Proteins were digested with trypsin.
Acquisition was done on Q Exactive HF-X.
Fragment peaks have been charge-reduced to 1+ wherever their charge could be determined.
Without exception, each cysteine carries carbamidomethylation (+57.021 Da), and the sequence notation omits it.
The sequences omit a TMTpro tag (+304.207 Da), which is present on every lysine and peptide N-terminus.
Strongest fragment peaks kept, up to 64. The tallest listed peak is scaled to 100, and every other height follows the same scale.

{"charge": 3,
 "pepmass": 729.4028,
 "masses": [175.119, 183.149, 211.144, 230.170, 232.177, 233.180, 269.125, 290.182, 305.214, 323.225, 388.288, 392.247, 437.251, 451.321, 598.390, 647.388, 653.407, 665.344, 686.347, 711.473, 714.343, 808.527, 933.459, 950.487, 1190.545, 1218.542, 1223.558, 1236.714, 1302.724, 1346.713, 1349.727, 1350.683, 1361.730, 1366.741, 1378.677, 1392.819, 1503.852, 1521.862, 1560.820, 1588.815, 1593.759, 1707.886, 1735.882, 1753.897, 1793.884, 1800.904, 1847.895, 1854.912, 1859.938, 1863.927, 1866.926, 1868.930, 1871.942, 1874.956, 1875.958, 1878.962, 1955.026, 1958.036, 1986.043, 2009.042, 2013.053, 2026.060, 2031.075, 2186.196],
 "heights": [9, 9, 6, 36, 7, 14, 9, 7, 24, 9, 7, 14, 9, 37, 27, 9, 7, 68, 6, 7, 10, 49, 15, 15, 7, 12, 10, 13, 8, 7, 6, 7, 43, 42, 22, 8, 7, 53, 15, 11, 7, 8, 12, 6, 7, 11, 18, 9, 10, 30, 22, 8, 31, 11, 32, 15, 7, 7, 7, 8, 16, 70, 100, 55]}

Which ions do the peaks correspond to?
  451.321 y_1
  598.390 y_2
  711.473 y_3
  808.527 y_4
  1236.714 y_8
  1392.819 y_9
  1521.862 y_10
  392.247 b_1
  665.344 b_4
  950.487 b_6
  1378.677 b_10
  1588.815 b_12
  1735.882 b_13
  1503.852 y_10-18
  933.459 b_6-17
  1350.683 a_10
  1560.820 a_12
  1707.886 a_13
  2186.196 p
  305.214 whole tag

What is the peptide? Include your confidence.
- STGDERPTTEPLFK (99%)

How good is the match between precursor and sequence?
Taking 729.4031 as the calculated m/z, the error equals -0.5 ppm.

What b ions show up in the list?
b1, b4, b6, b10, b12 and b13.

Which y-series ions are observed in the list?
y1, y2, y3, y4, y8, y9 and y10.